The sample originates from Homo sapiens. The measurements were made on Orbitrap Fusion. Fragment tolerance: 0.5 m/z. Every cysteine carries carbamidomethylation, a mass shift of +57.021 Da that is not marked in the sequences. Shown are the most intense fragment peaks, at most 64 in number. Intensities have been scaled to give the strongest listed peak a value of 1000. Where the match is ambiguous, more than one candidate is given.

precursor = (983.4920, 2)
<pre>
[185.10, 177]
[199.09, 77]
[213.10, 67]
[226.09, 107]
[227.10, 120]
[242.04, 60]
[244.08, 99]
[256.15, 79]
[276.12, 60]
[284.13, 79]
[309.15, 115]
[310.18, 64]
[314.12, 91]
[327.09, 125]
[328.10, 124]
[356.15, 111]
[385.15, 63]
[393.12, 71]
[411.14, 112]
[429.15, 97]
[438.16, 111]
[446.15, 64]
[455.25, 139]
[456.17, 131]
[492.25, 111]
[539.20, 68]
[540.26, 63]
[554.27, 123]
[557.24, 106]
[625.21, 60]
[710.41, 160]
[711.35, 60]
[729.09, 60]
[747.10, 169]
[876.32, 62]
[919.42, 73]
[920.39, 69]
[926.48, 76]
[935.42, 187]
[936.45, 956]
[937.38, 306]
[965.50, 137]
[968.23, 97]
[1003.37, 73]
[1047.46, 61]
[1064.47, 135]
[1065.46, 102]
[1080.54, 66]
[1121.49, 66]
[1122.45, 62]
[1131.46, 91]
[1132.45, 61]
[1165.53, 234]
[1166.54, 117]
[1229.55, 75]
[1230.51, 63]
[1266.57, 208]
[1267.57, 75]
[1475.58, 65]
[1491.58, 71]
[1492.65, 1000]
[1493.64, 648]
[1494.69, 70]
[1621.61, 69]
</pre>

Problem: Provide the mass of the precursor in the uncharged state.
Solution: 1964.969 Da, where the mass equals 2 times (m/z − 1.00728).

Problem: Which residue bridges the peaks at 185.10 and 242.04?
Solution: Measured gap 56.94 versus residue mass 57.02: a match to glycine (G).

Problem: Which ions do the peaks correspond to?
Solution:
y1 185.10
y2 242.04
y3 356.15
y4 455.25
y5 554.27
y7 710.41
y9 936.45
y10 1064.47
y11 1165.53
y12 1266.57
y14 1492.65
y14 2+ 747.10
y15 1621.61
b3 244.08
y4-NH3 438.16
y9-NH3 919.42
y10-NH3 1047.46
y14-NH3 1475.58
b3-H2O 226.09
b4-H2O 327.09
a5 446.15
y7 M+1 711.35
y9 M+1 937.38
y10 M+1 1065.46
y11 M+1 1166.54
y12 M+1 1267.57
y14 M+1 1493.64

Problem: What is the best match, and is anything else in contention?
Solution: AATTEPETTQPEGVVVNGR[Label:13C(6)15N(4)]
Est. probability: 0.99
Other contenders: nothing close